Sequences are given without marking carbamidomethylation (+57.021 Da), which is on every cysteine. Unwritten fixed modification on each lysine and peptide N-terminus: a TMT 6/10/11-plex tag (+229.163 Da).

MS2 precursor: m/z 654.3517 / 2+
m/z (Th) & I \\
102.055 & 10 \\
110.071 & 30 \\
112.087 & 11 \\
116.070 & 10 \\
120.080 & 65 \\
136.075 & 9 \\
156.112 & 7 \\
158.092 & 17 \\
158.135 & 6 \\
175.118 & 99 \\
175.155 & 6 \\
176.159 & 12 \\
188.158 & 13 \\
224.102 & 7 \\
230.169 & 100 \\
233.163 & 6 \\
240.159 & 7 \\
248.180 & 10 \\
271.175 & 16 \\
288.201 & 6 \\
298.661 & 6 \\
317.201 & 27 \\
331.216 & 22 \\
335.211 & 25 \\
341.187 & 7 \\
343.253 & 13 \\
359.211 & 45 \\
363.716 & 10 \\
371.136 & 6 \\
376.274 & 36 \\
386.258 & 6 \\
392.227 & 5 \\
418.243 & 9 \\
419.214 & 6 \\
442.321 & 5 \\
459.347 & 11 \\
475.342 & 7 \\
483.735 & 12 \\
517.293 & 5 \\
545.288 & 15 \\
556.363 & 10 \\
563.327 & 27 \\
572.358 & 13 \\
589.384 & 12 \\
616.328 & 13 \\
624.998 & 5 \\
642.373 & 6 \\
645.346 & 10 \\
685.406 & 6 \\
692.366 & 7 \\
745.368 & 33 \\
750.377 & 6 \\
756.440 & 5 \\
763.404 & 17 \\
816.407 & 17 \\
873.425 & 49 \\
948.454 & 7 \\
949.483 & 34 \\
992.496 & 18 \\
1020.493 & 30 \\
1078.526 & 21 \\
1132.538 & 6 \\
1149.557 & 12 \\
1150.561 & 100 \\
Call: EWAEAGFIR (prob. 0.99)
Elemental formula: C58[13C]4H91N14[15N]O16
Matched intensity: 57%
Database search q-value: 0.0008
Source protein: Tudor domain-containing protein (NEMVEDRAFT_v1g247841, A7SWQ8)
Location: 152-160
Protein's organism: Nematostella vectensis
Residues whose order the peaks leave open: none
Ion assignments: 175.118 = y1; 288.201 = y2; 563.327 = y5; 692.366 = y6; 763.404 = y7; 949.483 = y8; 359.211 = b1; 545.288 = b2; 616.328 = b3; 745.368 = b4; 816.407 = b5; 873.425 = b6; 1020.493 = b7; 158.092 = y1-NH3; 271.175 = y2-NH3; 418.243 = y3-NH3; 331.216 = a1; 517.293 = a2; 992.496 = a7; 645.346 = p-H2O++; 102.055 = immonium E; 112.087 = immonium R-NH3; 120.080 = immonium F; 230.169 = intact tag

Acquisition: This one is from Nematostella vectensis. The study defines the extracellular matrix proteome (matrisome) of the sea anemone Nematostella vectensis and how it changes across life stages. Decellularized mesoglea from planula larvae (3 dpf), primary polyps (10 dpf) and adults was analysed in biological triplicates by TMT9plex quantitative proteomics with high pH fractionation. Recorded for this sample: material: decellularized mesoglea (extracellular matrix). Cleavage enzyme: trypsin. Instrument for these spectra: Q Exactive.